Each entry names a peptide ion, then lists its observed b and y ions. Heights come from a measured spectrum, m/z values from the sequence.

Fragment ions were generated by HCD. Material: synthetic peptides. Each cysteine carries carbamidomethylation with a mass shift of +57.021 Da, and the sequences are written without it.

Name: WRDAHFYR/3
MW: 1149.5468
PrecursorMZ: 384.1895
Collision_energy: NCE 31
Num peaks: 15
175.119 27 y1
243.129 1 y3++
311.658 32 y4++
333.659 8 b5++
338.182 37 y2
343.188 6 b2
347.177 9 y5++
404.690 1 y6++
458.215 45 b3
482.741 3 y7++
485.251 100 y3
529.252 23 b4
622.310 7 y4
666.311 10 b5
693.347 2 y5

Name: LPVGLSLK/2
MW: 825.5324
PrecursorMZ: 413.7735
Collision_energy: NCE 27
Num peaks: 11
147.113 3 y1
211.144 6 b2
260.197 1 y2
347.229 3 y3
357.231 100 y7++
367.234 2 b4
460.313 1 y4
517.334 25 y5
567.350 1 b6
616.403 26 y6
713.456 26 y7

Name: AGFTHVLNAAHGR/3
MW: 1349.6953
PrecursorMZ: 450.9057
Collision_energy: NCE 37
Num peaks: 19
129.066 20 b2
175.119 46 y1
185.103 41 y3++
220.622 6 y4++
232.140 54 y2
313.162 8 y6++
369.199 89 y3
419.238 6 y8++
440.236 51 y4
487.768 14 y9++
511.274 44 y5
514.241 18 b5
613.309 31 b6
625.316 62 y6
726.393 9 b7
738.401 100 y7
837.469 62 y8
840.436 11 b8
974.528 7 y9

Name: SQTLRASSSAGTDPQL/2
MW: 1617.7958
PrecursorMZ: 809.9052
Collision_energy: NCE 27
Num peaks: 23
216.098 6 b2
260.160 8 y2
317.146 2 b3
357.213 95 y3
472.240 13 y4
495.254 1 b10++
586.331 5 b5
630.309 4 y6
631.802 7 b13++
657.368 3 b6
680.329 3 b14++
701.346 3 y7
744.358 12 b15++
788.378 1 y8
831.432 6 b8
918.464 8 b9
989.501 15 b10
1046.522 6 b11
1147.570 17 b12
1189.581 2 y12
1262.597 100 b13
1359.650 2 b14
1403.713 3 y14

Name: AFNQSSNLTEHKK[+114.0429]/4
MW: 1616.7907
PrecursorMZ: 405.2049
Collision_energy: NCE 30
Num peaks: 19
219.113 59 b2
261.156 31 y1
263.658 10 y3++
328.180 10 y4++
333.156 35 b3
378.704 77 y5++
386.535 3 y9+++
389.251 62 y2
435.246 61 y6++
461.214 25 b4
492.267 56 y7++
526.310 84 y3
535.783 56 y8++
548.246 11 b5
579.299 30 y9++
655.352 49 y4
749.321 3 b7
756.400 100 y5
869.484 20 y6

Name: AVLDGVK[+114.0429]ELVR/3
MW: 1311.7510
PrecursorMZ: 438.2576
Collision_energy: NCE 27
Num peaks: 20
171.113 65 b2
175.119 29 y1
274.187 27 y2
284.197 4 b3
379.730 41 y5++
387.271 31 y3
399.229 7 b7++
429.264 22 y6++
456.245 3 b5
457.775 66 y7++
515.288 65 y8++
516.314 73 y4
520.293 2 b9++
555.314 2 b6
571.830 100 y9++
621.364 7 y10++
758.452 63 y5
857.520 5 y6
914.542 24 y7
1029.569 17 y8

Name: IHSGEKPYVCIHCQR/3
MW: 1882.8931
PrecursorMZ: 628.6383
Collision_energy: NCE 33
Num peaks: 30
175.119 10 y1
251.150 100 b2
300.637 14 y4++
303.178 6 y2
338.182 11 b3
357.179 2 y5++
395.204 1 b4
437.195 7 y6++
463.208 23 y3
486.729 6 y7++
506.267 3 b9++
524.246 5 b5
568.260 3 y8++
586.282 4 b10++
600.267 47 y4
616.787 29 y9++
652.341 4 b6
680.834 20 y10++
713.351 23 y5
745.356 2 y11++
773.866 15 y12++
817.382 94 y13++
873.382 44 y6
885.912 5 y14++
972.450 17 y7
1135.514 8 y8
1171.556 3 b10
1232.566 57 y9
1284.641 2 b11
1360.661 2 y10

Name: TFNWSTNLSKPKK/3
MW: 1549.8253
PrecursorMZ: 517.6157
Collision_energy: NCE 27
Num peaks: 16
147.113 6 y1
249.123 22 b2
363.166 5 b3
372.261 8 y3
458.285 3 y8++
500.355 2 y4
501.801 19 y9++
549.246 1 b4
587.388 6 y5
594.840 28 y10++
651.862 100 y11++
700.472 2 y6
725.396 9 y12++
814.515 3 y7
915.562 4 y8
1002.594 9 y9

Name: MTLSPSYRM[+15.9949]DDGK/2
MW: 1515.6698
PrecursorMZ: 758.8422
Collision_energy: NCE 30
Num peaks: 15
147.113 9 y1
204.134 63 y2
233.095 41 b2
319.161 35 y3
346.180 20 b3
433.212 22 b4
542.740 54 y9++
586.256 38 y10++
642.798 31 y11++
693.322 24 y12++
987.420 7 y8
1084.473 100 y9
1171.505 37 y10
1198.523 14 b10
1313.550 22 b11

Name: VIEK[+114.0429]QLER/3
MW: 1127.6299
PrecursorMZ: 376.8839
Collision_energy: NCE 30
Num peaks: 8
175.119 87 y1
213.160 28 b2
304.162 64 y2
394.225 20 y5++
417.246 93 y3
545.304 100 y4
787.442 30 y5
916.485 19 y6